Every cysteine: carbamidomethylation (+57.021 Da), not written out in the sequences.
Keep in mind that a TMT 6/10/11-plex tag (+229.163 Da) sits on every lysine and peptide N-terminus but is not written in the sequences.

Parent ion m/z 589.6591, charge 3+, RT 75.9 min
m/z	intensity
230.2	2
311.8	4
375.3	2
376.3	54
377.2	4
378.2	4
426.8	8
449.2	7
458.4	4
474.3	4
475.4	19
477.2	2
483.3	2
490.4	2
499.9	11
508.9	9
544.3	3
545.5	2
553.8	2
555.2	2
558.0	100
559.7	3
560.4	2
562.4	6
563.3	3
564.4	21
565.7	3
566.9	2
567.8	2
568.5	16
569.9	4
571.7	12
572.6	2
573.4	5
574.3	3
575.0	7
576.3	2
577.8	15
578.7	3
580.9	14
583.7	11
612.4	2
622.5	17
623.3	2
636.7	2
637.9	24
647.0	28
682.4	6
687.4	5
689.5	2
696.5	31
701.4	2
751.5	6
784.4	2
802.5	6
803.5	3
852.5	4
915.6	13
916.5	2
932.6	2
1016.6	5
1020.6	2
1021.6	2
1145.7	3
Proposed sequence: VDQETLTEM(ox)VK
Assignment confidence: confident
Competing matches: -
Modified residues: oxidation on M9
Calculated monoisotopic mass: 1765.9537 Da
Mass error: +1.0 ppm
Intensity explained: 55%
Cleavages seen: 7 of 10
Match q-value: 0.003
Protein: LanC-like protein 2 (LANCL2, Q9NS86)
Protein positions: 280-290
Taxon: Homo sapiens
Precursor neutral mass: 1765.955 Da
Annotated peaks: {"y3^2+": 311.8, "y1": 376.3, "y1 isotope": 377.2, "y5^2+": 426.8, "y2": 475.4, "y6^2+": 483.3, "b7-H2O^2+": 499.9, "b7^2+": 508.9, "a3": 544.3, "b8-H2O^2+": 564.4, "b8^2+": 573.4, "precursor-H2O^3+": 583.7, "y3": 622.5, "y3 isotope": 623.3, "b9-H2O^2+": 637.9, "b9^2+": 647.0, "b10-H2O^2+": 687.4, "b10^2+": 696.5, "b4": 701.4, "y4": 751.5, "b5": 802.5, "b5 isotope": 803.5, "y5": 852.5, "b6": 915.6, "b6 isotope": 916.5, "b7": 1016.6, "b8": 1145.7}

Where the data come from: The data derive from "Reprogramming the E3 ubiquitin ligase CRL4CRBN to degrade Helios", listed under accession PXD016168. The sample was sourced from Homo sapiens. The digest was prepared with trypsin. Note that the data were acquired on Orbitrap Fusion Lumos with CID fragmentation. Fragments were measured at unit resolution, so match them within 0.5 m/z.